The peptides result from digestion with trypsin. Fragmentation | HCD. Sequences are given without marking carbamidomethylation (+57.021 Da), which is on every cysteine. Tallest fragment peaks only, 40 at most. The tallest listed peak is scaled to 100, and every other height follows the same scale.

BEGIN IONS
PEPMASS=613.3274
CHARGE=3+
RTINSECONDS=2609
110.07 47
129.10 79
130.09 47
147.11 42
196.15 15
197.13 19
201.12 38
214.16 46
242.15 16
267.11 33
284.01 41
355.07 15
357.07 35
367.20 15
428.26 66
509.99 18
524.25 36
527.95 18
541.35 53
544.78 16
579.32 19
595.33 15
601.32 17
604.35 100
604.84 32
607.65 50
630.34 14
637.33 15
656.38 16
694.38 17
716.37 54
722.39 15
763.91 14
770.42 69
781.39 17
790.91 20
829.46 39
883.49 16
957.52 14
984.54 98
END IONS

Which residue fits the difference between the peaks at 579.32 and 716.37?
Difference 137.05, in line with histidine (H) (residue mass 137.06).

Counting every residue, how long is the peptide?
Its length is 15 residues.

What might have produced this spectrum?
  KEHEILMQLHMSTLK (confidence 0.99)

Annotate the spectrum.
imm. H = 110.07; y1-H2O = 129.10; y1-NH3 = 130.09; y1 = 147.11; b6-NH3++ = 367.20; b4 = 524.25; y9++ = 544.78; y5 = 579.32; y10++ = 601.32; precursor-NH3+++ = 607.65; b10++ = 630.34; b5 = 637.33; y6 = 716.37; y12++ = 722.39; b13-NH3++ = 781.39; y13++ = 790.91; y7 = 829.46; y8 = 957.52

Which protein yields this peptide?
Translin-associated factor X-interacting protein 1 (TSNAXIP1, Q2TAA8), residues 287 to 301.

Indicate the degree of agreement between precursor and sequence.
Taking 613.3269 as the calculated m/z, the error equals +0.7 ppm.

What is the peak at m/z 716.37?
m/z 716.37 is identified as y6, representing the last 6 residues (HMSTLK), charge 1+.

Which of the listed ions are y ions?
y1, y5, y6, y7, y8, y9, y10, y12 and y13.